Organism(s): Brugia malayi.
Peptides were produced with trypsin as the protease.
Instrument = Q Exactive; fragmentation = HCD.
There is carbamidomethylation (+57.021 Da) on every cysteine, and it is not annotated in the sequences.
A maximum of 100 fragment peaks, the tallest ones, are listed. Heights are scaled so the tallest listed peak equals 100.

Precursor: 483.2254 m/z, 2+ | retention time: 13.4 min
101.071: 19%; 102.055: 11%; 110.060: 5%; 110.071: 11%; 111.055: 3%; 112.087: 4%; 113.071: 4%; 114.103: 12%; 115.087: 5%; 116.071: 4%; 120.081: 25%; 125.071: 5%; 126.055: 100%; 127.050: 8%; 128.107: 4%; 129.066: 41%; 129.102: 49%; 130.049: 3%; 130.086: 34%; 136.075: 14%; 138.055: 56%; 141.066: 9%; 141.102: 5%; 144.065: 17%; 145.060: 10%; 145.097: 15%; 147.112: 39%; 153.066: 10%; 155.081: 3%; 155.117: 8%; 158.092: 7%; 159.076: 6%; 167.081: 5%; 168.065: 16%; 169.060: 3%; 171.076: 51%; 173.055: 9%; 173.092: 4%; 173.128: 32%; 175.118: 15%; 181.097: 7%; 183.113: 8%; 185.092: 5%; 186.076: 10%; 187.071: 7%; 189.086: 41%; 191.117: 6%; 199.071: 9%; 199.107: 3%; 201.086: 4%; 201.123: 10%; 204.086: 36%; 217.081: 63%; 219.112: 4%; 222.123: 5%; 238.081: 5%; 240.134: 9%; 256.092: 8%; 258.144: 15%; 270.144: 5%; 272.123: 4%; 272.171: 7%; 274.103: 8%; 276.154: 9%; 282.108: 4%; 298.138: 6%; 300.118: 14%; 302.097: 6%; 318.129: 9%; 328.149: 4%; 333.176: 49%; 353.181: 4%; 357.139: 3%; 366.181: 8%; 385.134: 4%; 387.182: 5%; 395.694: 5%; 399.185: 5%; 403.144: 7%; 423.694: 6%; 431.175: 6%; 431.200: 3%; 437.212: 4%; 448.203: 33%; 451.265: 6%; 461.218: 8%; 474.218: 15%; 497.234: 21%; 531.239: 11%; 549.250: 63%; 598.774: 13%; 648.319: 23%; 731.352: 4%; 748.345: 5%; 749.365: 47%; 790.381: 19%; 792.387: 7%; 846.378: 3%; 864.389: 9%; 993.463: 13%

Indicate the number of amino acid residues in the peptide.
9 residues in total.

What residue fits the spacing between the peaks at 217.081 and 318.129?
Measured gap 101.048 versus residue mass 101.048: a match to threonine (T).

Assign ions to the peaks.
mz,ion
147.11,y1 +K
276.15,y2 +E
333.18,y3 +G
448.20,y4 +N(deam)
549.25,y5 +T
648.32,y6 +V
749.37,y7 +T
864.39,y8 +D
217.08,b2 +TD
318.13,b3 +T
129.10,y1-H2O
130.09,y1-NH3
258.14,y2-H2O
431.18,y4-NH3
531.24,y5-H2O
731.35,y7-H2O
366.18,y7-H2O(2+)
846.38,y8-H2O
423.69,y8-H2O(2+)
199.07,b2-H2O
300.12,b3-H2O
399.19,b4-H2O
189.09,a2
474.22,precursor-H2O(2+)
256.09,int(TN(deam)G-H2O)
274.10,int(TN(deam)G)
302.10,int(N(deam)GE)
403.14,int(TN(deam)GE)
102.06,Imm-E

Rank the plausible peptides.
{"TDTVTN(deam)GEK": "99%"}

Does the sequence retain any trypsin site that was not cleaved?
Missed sites: 0.